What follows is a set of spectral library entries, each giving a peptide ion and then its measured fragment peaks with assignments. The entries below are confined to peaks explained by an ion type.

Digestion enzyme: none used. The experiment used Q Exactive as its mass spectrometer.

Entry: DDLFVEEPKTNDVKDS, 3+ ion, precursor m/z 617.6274
[203.067,50.7%] a2
[231.061,90.6%] b2
[316.150,32.1%] a3
[343.198,20.6%] DVK internal
[344.146,96.7%] b3
[349.171,75.5%] y3
[358.160,16.8%] VEE internal
[376.187,23.0%] DLF internal
[448.241,32.8%] y4
[502.257,64.8%] y9++
[556.272,48.9%] PKTND internal
[622.294,10.7%] y11-H2O++
[631.299,23.3%] y11++
[655.341,100.0%] PKTNDV internal
[680.833,56.8%] y12++
[754.366,29.2%] y13++
[778.358,21.1%] y7
[1003.506,83.0%] y9
Certainty: almost certain, 99%

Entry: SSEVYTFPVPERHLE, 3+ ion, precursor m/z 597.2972
[147.077,14.5%] a2
[157.061,15.2%] b2-H2O
[169.134,20.3%] PV-CO internal
[175.072,10.9%] b2
[189.087,3.4%] SE-CO internal
[197.129,11.0%] PV internal
[199.071,6.9%] SE-H2O internal
[199.108,3.8%] PE-CO internal
[201.124,9.6%] EV-CO internal
[217.082,5.8%] SE internal
[217.134,1.7%] FP-CO internal
[221.129,8.5%] TF-CO internal
[227.102,5.1%] PE internal
[229.118,4.7%] EV internal
[235.144,8.4%] VY-CO internal
[237.123,4.7%] YT-CO internal
[245.129,5.6%] FP internal
[247.108,11.6%] YT-H2O internal
[249.124,4.2%] TF internal
[261.145,1.6%] y2
[263.139,6.0%] VY internal
[265.119,6.9%] YT internal
[286.104,29.7%] b3-H2O
[304.114,16.6%] b3
[346.176,8.4%] TFP internal
[364.186,4.8%] VYT internal
[383.203,3.4%] PER internal
[390.704,18.7%] y6++
[398.203,1.5%] y3
[403.183,4.7%] b4
[488.764,12.7%] y8++
[554.307,8.8%] y4
[562.299,10.9%] y9++
[633.349,1.8%] PERHL internal
[683.347,3.1%] y5
[694.355,4.4%] y11++
[763.373,5.4%] y6-NH3
[780.400,100.0%] y6
[879.469,10.2%] y7
[976.522,75.4%] y8
[1123.593,11.4%] y9
[1224.637,6.5%] y10
Certainty: almost certain, 99%

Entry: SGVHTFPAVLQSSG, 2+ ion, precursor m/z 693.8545
[147.077,6.1%] SS-CO internal
[163.072,17.4%] y2
[175.072,14.1%] SS internal
[242.150,27.1%] LQ internal
[250.103,5.3%] y3
[268.166,4.3%] PAV internal
[311.171,8.2%] LQS-H2O internal
[329.182,4.5%] LQS internal
[360.152,7.0%] y4-H2O
[381.188,8.3%] b4
[386.183,4.1%] HTF internal
[448.735,7.1%] b9++
[464.226,6.1%] b5-H2O
[482.236,20.0%] b5
[601.309,7.1%] a6
[611.295,38.2%] b6-H2O
[629.304,49.2%] b6
[797.396,61.3%] b8
[868.464,17.3%] a9
[878.452,5.6%] b9-H2O
[896.465,100.0%] b9
[1009.546,35.1%] b10
[1137.606,8.0%] b11
Certainty: almost certain, 99%

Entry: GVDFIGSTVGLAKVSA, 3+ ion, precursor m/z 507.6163
[157.097,67.6%] b2
[177.087,27.8%] y2
[270.181,10.1%] VGL internal
[272.124,70.8%] b3
[276.155,8.0%] y3
[299.208,12.5%] AKV internal
[313.225,11.3%] LAK internal
[341.218,12.2%] VGLA internal
[370.244,24.7%] GLAK internal
[386.237,9.7%] y4-H2O
[391.197,16.1%] a4
[404.250,64.0%] y4
[412.292,32.3%] LAKV internal
[419.194,11.7%] b4
[433.207,34.2%] DFIG internal
[475.288,82.7%] y5
[504.284,14.2%] a5
[532.279,11.0%] b5
[588.373,10.9%] y6
[645.393,100.0%] y7
[744.464,14.0%] y8
[989.566,16.2%] y11
Certainty: almost certain, 99%

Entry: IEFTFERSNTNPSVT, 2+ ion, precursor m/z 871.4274
[157.098,3.6%] PS-CO internal
[159.113,2.6%] SV-CO internal
[167.082,25.6%] PS-H2O internal
[185.092,16.9%] PS internal
[187.108,2.4%] SV internal
[212.102,2.9%] NP internal
[215.139,24.2%] a2
[216.098,2.0%] NT internal
[219.134,4.7%] y2
[221.129,2.3%] FT-CO internal
[243.134,41.4%] b2
[249.124,4.1%] FT internal
[266.150,23.7%] PSV-H2O internal
[284.161,12.5%] PSV internal
[385.208,2.9%] y4-H2O
[390.203,2.6%] b3
[403.219,38.9%] y4
[491.250,3.1%] b4
[661.315,4.6%] b11-H2O++
[975.489,3.3%] y9
[1104.526,4.4%] y10
[1124.535,11.3%] b9
[1197.589,4.6%] a10
[1208.563,4.4%] b10-NH3
[1225.585,16.7%] b10
[1251.602,7.6%] y11
[1311.634,18.6%] a11
[1321.611,4.5%] b11-H2O
[1339.629,100.0%] b11
[1352.647,7.8%] y12
[1499.718,9.5%] y13
[1505.701,4.8%] b13-H2O
[1523.719,8.1%] b13
Certainty: almost certain, 99%